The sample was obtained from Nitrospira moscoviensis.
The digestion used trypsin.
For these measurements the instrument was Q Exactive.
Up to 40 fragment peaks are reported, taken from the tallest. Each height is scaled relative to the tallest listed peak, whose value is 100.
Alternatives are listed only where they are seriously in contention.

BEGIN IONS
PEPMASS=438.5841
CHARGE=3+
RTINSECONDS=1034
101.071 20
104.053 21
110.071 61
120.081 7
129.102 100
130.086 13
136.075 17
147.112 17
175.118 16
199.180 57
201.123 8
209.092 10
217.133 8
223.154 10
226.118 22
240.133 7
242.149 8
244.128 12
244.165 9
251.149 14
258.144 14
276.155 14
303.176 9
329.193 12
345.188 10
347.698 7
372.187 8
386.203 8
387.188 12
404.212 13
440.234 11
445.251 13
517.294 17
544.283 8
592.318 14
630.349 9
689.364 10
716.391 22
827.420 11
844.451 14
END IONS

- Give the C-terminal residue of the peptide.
  Lysine [K].

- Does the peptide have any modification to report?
  Nope.

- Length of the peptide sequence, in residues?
  11 residues long.

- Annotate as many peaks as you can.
  y1+ = 147.112 | y2+ = 276.155 | y3+ = 404.212 | y4+ = 517.294 | y6+ = 716.391 | y7+ = 844.451 | y9++ = 544.283 | y1-H2O+ = 129.102 | y1-NH3+ = 130.086 | y2-H2O+ = 258.144 | y3-H2O+ = 386.203 | y3-NH3+ = 387.188 | y7-NH3+ = 827.420 | y10-NH3++ = 592.318 | a2+ = 199.180 | DKQ internal = 372.187 | imm. Q = 101.071

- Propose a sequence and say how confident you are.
  LIDKQAQIQEK
Confidence: high

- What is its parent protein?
  Energy-dependent translational throttle protein EttA (yjjK, A0A0K2GK24), residues 126 to 136.

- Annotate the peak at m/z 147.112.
  Ion: y1+. m/z: 147.112. Corresponds to the last residue (K), charge 1+.